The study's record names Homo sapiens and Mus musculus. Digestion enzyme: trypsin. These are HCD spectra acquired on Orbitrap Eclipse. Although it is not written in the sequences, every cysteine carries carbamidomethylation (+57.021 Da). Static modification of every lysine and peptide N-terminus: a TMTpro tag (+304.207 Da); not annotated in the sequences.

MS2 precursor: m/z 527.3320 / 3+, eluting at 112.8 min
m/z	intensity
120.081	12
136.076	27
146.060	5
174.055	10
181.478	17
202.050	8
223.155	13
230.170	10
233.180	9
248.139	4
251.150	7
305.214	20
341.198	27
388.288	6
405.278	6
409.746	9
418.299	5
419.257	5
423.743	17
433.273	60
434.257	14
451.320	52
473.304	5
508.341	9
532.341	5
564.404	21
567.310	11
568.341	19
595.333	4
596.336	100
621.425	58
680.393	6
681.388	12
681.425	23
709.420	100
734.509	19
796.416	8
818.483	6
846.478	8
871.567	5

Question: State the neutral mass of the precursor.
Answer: Multiplying (m/z − 1.00728) by 3 gives a neutral mass of 1578.974 Da.

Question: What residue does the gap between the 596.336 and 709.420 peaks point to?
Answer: The gap is 113.084, which matches leucine or isoleucine (L/I), residue mass 113.084.

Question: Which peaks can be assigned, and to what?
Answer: 451.320: y1; 564.404: y2; 621.425: y3; 734.509: y4; 871.567: y5; 433.273: b1; 596.336: b2; 709.420: b3; 846.478: b4; 423.743: b4²⁺; 405.278: a1; 568.341: a2; 681.425: a3; 818.483: a4; 223.155: internal-LH-CO; 251.150: internal-LH; 136.076: imm Y; 305.214: intact tag

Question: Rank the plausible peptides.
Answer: QYLHIGLK (99%)